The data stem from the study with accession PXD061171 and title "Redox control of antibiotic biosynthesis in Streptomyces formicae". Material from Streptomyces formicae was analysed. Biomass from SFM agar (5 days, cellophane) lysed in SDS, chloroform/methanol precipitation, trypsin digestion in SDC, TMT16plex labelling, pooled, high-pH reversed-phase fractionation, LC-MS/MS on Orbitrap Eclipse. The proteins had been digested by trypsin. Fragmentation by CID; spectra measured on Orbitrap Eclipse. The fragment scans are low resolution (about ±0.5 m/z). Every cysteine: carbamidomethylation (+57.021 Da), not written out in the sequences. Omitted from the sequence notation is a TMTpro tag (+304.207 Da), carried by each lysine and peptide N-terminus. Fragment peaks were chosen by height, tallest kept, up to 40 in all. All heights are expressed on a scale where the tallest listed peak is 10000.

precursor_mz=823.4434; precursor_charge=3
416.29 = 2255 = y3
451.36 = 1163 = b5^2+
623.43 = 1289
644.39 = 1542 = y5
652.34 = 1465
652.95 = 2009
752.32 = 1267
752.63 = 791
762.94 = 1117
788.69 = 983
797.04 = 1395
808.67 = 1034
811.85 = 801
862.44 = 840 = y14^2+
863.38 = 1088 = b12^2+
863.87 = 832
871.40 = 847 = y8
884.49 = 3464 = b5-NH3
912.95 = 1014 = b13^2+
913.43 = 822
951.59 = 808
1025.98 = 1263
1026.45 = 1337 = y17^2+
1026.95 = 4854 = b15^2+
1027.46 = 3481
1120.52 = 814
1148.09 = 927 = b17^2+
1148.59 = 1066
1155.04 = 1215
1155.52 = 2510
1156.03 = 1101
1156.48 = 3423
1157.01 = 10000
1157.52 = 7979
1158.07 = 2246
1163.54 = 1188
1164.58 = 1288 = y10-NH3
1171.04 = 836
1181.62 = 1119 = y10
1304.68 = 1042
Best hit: ITPEREQEFYGAVLDQLR
Assignment confidence: 0.99
Modifications: only the fixed ones; Chemical formula: C104[13C]7H175N27[15N]2O34; Precursor mass error: +2.1 ppm; Intensity explained: 29%; Backbone bonds with an ion: 9 of 17; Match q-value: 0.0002; From protein: Transcriptional regulator, TetR family (KY5_7022, A0A291QJP5); Organism: Streptomyces formicae; Order not shown by the fragments: T2-E4, E6-E8, F9-Y10, G11-A12, L14-D15, Q16-L17